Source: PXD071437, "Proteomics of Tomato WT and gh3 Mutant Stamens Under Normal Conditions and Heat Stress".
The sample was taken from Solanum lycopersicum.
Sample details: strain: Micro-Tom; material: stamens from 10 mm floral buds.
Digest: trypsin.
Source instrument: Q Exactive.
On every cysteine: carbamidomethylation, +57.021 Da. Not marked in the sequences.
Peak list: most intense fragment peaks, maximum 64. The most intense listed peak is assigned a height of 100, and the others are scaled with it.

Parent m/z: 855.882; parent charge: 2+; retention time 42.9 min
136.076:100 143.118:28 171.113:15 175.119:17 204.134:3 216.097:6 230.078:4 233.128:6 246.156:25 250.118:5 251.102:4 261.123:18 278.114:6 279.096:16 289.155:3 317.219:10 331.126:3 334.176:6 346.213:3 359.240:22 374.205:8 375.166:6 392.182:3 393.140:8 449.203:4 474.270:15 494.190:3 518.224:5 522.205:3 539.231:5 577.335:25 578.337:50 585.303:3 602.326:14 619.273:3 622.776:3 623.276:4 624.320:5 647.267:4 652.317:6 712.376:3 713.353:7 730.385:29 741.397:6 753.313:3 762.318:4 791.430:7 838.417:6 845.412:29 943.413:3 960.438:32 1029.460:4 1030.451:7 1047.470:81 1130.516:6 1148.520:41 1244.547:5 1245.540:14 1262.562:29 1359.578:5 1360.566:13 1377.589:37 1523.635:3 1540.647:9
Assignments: y1 +R (175.119), y2 +A (246.156), y3 +I (359.240), y4 +D (474.270), y5 +Q (602.326), y6 +Q (730.385), y7 +D (845.412), y8 +D (960.438), y9 +S (1047.470), y10 +T (1148.520), y11 +N (1262.562), y12 +D (1377.589), y13 +Y (1540.647), b2 +GL (171.113), b3 +Y (334.176), b4 +D (449.203), y5-NH3 (585.303), y6-H2O (712.376), y6-NH3 (713.353), y8-NH3 (943.413), y9-H2O (1029.460), y9-NH3 (1030.451), y10-H2O (1130.516), y11-H2O (1244.547), y11-NH3 (1245.540), y11-H2O(2+) (622.776), y11-NH3(2+) (623.276), y12-H2O (1359.578), y12-NH3 (1360.566), y13-NH3 (1523.635), y13-NH3(2+) (762.318), b6-NH3 (647.267), a2 (143.118), NT internal (216.097), DN internal (230.078), YD-CO internal (251.102), YD internal (279.096), DNT internal (331.126), LYD internal (392.182), YDN internal (393.140), YDNT internal (494.190), immonium Y (136.076)
Peptide matches:
* GLYDNTSDDQQDIAR: confident
Formula: C69H107N21O30; Explained intensity: 78%; Cleavages seen: 13 of 14; Precursor neutral mass: 1709.749 Da